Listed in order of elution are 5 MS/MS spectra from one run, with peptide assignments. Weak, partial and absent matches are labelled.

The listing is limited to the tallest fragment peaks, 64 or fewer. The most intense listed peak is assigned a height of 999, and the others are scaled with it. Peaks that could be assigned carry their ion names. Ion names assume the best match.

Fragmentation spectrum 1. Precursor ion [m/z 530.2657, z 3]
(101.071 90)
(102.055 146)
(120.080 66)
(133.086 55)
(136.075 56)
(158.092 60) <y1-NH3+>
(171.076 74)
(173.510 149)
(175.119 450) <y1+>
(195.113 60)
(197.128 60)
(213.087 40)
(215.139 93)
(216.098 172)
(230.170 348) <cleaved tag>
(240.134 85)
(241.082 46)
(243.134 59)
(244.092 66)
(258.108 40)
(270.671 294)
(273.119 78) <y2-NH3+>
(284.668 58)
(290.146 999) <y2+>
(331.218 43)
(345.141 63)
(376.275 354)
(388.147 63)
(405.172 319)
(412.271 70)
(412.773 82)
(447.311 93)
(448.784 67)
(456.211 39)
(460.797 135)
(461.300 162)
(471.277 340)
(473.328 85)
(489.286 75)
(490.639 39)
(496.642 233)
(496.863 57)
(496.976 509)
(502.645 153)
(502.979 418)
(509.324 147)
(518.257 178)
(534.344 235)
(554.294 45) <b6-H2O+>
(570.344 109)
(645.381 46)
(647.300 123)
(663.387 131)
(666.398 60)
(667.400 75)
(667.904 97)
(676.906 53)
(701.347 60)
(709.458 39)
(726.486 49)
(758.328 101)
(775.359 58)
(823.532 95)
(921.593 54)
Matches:
1) [+229.1629]-GGGGGGGGWRAAQ[+0.9840]DR: 0.35
Observed mass: 1587.775 Da

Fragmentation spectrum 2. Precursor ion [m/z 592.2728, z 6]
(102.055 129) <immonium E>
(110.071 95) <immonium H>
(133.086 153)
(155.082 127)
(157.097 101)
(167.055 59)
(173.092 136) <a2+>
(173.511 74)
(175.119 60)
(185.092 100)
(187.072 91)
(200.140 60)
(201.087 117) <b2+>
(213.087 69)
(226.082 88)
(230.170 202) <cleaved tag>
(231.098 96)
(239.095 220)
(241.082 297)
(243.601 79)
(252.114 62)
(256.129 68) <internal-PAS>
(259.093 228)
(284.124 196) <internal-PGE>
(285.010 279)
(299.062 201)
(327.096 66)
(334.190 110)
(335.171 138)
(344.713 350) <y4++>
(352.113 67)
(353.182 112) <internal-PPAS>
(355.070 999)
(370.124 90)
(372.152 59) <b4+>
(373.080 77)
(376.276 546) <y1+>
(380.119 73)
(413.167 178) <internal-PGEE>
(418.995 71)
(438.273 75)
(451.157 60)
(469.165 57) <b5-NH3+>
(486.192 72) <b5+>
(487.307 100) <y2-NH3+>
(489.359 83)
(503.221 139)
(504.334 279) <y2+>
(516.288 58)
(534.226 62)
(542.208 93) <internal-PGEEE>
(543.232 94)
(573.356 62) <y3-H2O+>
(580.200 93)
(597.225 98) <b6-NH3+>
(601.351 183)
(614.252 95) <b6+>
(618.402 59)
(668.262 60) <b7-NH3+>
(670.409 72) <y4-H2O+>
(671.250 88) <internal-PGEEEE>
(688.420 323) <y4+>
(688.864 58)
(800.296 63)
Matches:
1) AEGNNQAPGEEEEEEEEATNTHPPASLPSQK[+229.1629]: 0.60
Observed mass: 3547.593 Da

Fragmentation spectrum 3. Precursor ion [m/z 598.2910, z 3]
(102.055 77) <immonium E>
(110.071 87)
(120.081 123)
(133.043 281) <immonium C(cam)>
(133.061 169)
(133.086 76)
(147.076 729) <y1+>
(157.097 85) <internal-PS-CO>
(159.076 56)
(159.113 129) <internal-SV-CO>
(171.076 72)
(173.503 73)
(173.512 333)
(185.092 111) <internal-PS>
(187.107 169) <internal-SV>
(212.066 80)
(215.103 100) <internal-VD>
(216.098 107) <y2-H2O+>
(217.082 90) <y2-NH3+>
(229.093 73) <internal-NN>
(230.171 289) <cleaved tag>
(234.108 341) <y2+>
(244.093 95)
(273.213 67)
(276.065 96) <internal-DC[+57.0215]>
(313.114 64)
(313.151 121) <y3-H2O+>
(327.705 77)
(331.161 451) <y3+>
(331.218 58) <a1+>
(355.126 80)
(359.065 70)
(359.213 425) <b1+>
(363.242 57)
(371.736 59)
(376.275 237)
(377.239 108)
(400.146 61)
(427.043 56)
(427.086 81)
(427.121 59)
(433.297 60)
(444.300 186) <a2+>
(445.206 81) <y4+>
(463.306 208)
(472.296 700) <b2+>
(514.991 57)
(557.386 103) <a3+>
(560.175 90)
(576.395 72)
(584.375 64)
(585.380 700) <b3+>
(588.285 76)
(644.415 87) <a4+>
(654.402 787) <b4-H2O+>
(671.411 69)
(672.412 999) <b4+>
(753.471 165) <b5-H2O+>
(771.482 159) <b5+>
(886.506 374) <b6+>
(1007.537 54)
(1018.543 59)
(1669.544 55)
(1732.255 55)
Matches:
1) [+229.1629]-EILSVDC[+57.0215]STNNPSQ: 0.99
Protein: Clusterin (CLU, P10909) | Observed mass: 1791.851 Da

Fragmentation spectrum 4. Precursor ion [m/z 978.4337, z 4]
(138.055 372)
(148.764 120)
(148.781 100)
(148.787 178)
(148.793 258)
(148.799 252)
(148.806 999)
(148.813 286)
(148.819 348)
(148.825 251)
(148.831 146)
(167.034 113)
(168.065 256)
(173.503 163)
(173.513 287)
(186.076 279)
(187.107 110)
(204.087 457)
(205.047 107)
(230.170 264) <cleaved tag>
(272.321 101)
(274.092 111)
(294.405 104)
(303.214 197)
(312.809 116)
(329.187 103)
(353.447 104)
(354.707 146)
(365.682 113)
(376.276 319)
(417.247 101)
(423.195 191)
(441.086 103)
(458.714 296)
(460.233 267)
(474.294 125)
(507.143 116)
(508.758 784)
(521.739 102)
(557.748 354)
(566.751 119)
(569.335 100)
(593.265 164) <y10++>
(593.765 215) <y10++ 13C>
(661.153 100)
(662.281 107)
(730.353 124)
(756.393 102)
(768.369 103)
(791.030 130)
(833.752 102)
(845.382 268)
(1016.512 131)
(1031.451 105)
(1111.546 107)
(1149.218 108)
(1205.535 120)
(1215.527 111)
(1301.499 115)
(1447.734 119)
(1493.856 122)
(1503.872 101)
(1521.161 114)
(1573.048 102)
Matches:
1) [+229.1629]-DLNYC[+57.0215]FSGMSDHRYGDGGSTFQSTTGHC[+57.0215]VHMR via the M+1 peak: 0.55
2) [+229.1629]-VWDYNYDDESDSDTEAAPRTSGGGYTM[+15.9949]HGLTVR: 0.10
Different peptides fit this precursor.
Observed mass: 3909.706 Da (M+1 peak)

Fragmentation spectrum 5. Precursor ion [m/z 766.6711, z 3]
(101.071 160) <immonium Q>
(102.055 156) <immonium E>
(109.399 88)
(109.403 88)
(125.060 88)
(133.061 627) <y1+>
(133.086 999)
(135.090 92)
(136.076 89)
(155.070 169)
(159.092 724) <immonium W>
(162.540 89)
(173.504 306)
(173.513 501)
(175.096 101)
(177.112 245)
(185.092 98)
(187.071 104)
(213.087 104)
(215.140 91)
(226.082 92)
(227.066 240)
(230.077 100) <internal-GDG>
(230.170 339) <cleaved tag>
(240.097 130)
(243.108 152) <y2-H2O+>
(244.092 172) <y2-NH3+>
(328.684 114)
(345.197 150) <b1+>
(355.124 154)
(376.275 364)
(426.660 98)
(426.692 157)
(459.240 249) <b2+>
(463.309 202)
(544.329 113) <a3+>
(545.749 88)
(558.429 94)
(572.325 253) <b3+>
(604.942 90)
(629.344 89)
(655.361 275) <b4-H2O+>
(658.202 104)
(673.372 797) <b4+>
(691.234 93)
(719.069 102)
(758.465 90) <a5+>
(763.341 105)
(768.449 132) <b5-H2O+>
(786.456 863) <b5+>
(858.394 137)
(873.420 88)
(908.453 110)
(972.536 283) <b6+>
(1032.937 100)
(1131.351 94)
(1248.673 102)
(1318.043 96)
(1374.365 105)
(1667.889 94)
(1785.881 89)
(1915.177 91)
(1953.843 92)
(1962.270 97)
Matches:
1) [+229.1629]-DNLTLWTSDM[+15.9949]QGDGEEQN: 0.90
Protein: 14-3-3 protein epsilon (YWHAE, P62258) | Observed mass: 2296.991 Da

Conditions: Source species: Homo sapiens. Sample details: material: pituitary tumour tissue; clinical group: non-functioning pituitary tumour; extract: TiO2 phosphopeptide enrichment; tmt channels: non-invasive/non-recurrent (126), invasive (127, 129), recurrent (130); fraction: bRPLC fraction 2. Cleavage enzyme: trypsin. Data were collected with HCD fragmentation on LTQ Orbitrap.